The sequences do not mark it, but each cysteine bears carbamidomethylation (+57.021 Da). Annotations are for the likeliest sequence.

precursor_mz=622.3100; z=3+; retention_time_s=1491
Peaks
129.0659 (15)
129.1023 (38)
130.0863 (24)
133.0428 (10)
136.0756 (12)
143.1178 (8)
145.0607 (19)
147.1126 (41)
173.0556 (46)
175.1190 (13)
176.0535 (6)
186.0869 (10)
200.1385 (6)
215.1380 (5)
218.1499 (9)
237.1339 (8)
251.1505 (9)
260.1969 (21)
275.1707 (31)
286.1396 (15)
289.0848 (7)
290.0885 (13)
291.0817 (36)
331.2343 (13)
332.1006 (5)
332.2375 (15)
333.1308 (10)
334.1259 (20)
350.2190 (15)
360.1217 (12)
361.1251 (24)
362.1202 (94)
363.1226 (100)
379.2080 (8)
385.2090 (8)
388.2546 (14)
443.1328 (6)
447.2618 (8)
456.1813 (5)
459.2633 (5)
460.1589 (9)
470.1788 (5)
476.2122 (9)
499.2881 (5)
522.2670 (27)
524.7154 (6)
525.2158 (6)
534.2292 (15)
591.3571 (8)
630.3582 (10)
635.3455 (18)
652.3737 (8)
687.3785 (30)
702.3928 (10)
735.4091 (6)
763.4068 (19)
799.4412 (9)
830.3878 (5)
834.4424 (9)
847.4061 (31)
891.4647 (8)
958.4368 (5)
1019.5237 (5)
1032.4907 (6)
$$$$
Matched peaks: y1 (147.1126) | y2 (218.1499) | y3 (275.1707) | y4 (388.2546) | y6 (630.3582) | y7 (687.3785) | y8 (847.4061) | y10 (1032.4907) | y1-H2O (129.1023) | y1-NH3 (130.0863) | y2-H2O (200.1385) | y5-NH3 (499.2881) | y8-NH3 (830.3878) | y9-NH3 (958.4368) | int. CGN (332.1006) | int. IVH (350.2190) | int. HLQ (379.2080) | int. QCGN (460.1589) | immonium C(cam) (133.0428)
ID: (+42.01)-EIVHLQAGQCGNQIGAK
Match probability: 45%
Alternative assignments: (+42.01)-EIVHIQAGQCGNQIGAK, 45%
These differ only by I and L, which have the same mass.
Precursor neutral mass: 1863.908 Da

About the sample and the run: Species: Homo sapiens. Experimental condition: material: lung tissue; clinical group: lung squamous cell carcinoma tumor; method: label-free LC-MS/MS, Q Exactive, basic reversed-phase fractionation; fraction: bRPLC fraction 12. The proteins underwent trypsin digestion. Which fragmentation method? HCD.